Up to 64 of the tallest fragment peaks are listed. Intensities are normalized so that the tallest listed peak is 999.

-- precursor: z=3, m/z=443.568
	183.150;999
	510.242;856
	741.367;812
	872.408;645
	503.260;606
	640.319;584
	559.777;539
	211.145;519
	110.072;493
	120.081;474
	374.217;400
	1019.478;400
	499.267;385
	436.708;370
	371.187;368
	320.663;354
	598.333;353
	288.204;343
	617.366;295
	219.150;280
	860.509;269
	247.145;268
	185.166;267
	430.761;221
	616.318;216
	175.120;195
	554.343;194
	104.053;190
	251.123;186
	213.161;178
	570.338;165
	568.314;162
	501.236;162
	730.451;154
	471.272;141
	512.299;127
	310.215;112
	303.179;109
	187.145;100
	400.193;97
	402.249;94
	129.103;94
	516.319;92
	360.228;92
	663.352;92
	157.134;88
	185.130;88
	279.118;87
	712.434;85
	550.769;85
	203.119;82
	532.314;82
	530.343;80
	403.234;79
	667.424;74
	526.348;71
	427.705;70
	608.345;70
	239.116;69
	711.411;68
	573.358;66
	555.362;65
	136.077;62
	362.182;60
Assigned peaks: 183.150 [a2], 510.242 [y9(2+)], 741.367 [y7], 872.408 [y8], 503.260 [y5], 640.319 [y6], 559.777 [y10(2+)], 211.145 [b2], 110.072 [immonium H], 120.081 [immonium F], 374.217 [y4], 1019.478 [y9], 436.708 [y8(2+)], 371.187 [y7(2+)], 320.663 [y6(2+)], 219.150 [VF-28 internal], 247.145 [VF internal], 185.166 [LV-28 internal], 616.318 [y11(2+)], 175.120 [y1], 104.053 [immonium M], 251.123 [FM-28 internal], 213.161 [LV internal], 501.236 [y9-18(2+)], 310.215 [b3], 303.179 [y3], 360.228 [LVF internal], 279.118 [FM internal], 550.769 [y10-18(2+)], 427.705 [y8-18(2+)], 239.116 [TH internal], 362.182 [y7-18(2+)]
Call: PLVFMTHEAGAR
Chance of being right: 0.99
Other contenders: none found
Modified residues: none
Calculated monoisotopic mass: 1327.6707 Da
Explained intensity: 71%
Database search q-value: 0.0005
Source protein: Homoserine dehydrogenase (hom, Q72DN9)
Position in protein: 388-399
Protein's organism: Nitratidesulfovibrio vulgaris
Observed mass: 1327.682 Da
Stretches of unproven order: G10-A11

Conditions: Organisms in this study: Nitratidesulfovibrio vulgaris str. Hildenborough and Methanococcus maripaludis S2. Conditions of this sample: material: whole cells; medium: CCMA medium, anaerobic, 37 °C; time: stationary phase. The protease here was trypsin. The instrument was Orbitrap Exploris 480, and the fragmentation method was HCD.